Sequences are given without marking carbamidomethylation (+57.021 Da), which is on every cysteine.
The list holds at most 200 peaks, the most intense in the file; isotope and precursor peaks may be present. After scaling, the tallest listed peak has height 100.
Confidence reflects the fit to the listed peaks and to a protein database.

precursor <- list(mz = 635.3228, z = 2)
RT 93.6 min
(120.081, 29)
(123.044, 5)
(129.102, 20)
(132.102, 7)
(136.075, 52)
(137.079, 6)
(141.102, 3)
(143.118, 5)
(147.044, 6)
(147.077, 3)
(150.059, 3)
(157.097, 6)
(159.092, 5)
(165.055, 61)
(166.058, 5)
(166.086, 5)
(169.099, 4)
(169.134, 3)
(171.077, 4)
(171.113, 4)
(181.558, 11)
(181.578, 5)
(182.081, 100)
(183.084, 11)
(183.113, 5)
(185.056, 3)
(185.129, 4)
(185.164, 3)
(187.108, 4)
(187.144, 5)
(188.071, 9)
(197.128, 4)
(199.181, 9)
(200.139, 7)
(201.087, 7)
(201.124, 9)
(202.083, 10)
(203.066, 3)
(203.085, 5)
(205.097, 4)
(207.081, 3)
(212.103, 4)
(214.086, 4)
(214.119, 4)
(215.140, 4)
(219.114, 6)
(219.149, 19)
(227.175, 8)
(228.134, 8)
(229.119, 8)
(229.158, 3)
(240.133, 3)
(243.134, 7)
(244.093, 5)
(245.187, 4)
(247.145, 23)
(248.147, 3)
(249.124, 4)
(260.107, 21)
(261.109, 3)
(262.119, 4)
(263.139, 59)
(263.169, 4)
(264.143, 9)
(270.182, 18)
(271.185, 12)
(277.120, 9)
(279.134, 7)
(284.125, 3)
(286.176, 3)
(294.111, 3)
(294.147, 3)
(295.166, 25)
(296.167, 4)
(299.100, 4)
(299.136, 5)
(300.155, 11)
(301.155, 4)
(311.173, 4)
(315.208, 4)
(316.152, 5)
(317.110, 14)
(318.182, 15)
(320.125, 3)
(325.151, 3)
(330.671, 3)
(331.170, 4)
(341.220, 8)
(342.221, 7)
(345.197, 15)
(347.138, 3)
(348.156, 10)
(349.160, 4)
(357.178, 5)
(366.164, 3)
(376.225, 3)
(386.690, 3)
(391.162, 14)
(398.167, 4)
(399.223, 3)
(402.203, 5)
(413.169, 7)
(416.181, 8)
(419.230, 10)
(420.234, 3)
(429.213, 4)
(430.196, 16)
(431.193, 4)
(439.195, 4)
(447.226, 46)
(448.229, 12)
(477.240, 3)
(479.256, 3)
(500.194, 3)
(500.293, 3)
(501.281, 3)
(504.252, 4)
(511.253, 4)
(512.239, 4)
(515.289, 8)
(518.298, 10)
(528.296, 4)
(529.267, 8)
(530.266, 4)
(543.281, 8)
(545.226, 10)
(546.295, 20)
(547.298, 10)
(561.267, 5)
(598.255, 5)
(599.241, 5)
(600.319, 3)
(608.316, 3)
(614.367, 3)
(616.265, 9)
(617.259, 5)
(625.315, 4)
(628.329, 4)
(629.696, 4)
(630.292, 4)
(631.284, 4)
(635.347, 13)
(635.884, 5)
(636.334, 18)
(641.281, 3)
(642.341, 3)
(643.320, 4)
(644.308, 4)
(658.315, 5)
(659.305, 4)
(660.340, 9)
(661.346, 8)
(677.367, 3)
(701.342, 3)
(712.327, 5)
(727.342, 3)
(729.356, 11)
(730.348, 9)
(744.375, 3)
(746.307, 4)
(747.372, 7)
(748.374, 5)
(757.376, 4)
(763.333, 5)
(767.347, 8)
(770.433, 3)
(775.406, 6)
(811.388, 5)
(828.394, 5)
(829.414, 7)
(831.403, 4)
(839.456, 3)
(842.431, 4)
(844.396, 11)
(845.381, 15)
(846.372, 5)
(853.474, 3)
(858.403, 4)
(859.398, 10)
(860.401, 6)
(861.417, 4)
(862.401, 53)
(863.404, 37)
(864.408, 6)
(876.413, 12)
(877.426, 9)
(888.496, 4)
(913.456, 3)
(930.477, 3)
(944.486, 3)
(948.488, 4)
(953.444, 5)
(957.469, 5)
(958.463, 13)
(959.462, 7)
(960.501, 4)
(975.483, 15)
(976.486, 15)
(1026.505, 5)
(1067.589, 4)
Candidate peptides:
1) VFAEVNSDLIY (0.99)
PTMs: none | Molecular formula: C59H88N12O19 | Calculated monoisotopic mass: 1268.6289 Da | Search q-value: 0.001 | Species: Homo sapiens | Observed mass: 1268.631 Da | Stretches of unproven order: V1-F2
Matched peaks: 120.081 (immonium F); 136.075 (immonium Y); 137.079 (immonium Y isotope); 182.081 (y1); 183.084 (y1 isotope); 185.056 (int. SD-H2O); 199.181 (int. LI-CO); 201.087 (int. AE); 201.124 (int. EV-CO); 202.083 (int. NS); 203.066 (int. SD); 214.119 (int. VN); 219.114 (int. FA); 219.149 (a2); 227.175 (int. LI); 229.119 (int. EV); 247.145 (b2); 248.147 (b2 isotope); 295.166 (y2); 296.167 (y2 isotope); 299.100 (int. NSD-H2O); 300.155 (int. AEV); 301.155 (int. VNS); 316.152 (int. SDL); 317.110 (int. NSD); 318.182 (b3); 348.156 (int. FAE); 349.160 (int. FAE isotope); 416.181 (int. VNSD); 419.230 (a4); 420.234 (a4 isotope); 429.213 (b4-H2O); 430.196 (int. EVNS); 447.226 (b4); 448.229 (b4 isotope); 518.298 (a5); 546.295 (b5); 547.298 (b5 isotope); 643.320 (b6-NH3); 660.340 (b6); 661.346 (b6 isotope); 729.356 (b7-H2O); 730.348 (b7-NH3); 747.372 (b7); 748.374 (b7 isotope); 844.396 (b8-H2O); 845.381 (b8-NH3); 862.401 (b8); 863.404 (b8 isotope); 864.408 (b8 2nd isotope); 957.469 (b9-H2O); 958.463 (b9-NH3); 959.462 (b9-NH3 isotope); 975.483 (b9); 976.486 (b9 isotope)

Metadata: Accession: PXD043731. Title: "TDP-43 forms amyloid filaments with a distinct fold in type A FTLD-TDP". This sample is of Homo sapiens origin. Proteolysis was carried out with chymotrypsin. Mass spectrometer: Orbitrap Eclipse. Fragmentation method: HCD.